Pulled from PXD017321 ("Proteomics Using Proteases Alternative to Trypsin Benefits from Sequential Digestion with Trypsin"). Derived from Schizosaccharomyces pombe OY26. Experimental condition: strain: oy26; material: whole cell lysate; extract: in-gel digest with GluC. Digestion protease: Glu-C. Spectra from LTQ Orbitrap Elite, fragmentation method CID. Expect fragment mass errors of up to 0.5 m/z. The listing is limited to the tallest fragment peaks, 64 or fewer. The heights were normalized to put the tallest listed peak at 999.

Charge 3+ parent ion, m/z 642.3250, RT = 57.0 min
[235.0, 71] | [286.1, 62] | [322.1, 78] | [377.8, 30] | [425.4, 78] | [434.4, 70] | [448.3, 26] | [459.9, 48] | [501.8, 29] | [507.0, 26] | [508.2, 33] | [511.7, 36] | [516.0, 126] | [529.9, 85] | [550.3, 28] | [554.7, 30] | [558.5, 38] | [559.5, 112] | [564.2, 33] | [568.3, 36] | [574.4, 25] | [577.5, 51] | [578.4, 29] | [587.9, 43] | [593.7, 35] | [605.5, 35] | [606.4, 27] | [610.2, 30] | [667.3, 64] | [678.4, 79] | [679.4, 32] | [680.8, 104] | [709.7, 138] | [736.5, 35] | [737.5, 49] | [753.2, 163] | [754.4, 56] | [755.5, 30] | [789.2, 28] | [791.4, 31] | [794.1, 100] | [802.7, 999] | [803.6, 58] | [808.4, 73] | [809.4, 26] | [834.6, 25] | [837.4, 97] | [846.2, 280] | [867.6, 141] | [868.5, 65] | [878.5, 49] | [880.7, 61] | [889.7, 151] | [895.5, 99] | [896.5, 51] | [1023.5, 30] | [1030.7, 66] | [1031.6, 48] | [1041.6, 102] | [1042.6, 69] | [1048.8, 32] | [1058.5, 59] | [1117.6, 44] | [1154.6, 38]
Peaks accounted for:
235.0  y2
322.1  y3
508.2  y5
808.4  y8
895.5  y9
448.3  y9^2
1058.5  y10
529.9  y10^2
568.3  b6
667.3  b7
867.6  b9
434.4  b9^2
1030.7  b10
516.0  b10^2
1117.6  b11
559.5  b11^2
680.8  b13^2
709.7  b14^2
753.2  b15^2
802.7  b16^2
846.2  b17^2
889.7  b18^2
1041.6  y10-NH3
736.5  b8-H2O
837.4  b17-NH3^2 or b17-H2O^2
809.4  y8+i
868.5  b9+i
896.5  y9+i
1031.6  b10+i
1042.6  y10-NH3+i
Suggested sequence: AAARPTVSIYSKDGSVSSE
Confidence in the match: confident, 99%
PTMs: none
Residues the ladder does not order: A1-T6, S8-I9, K12-D13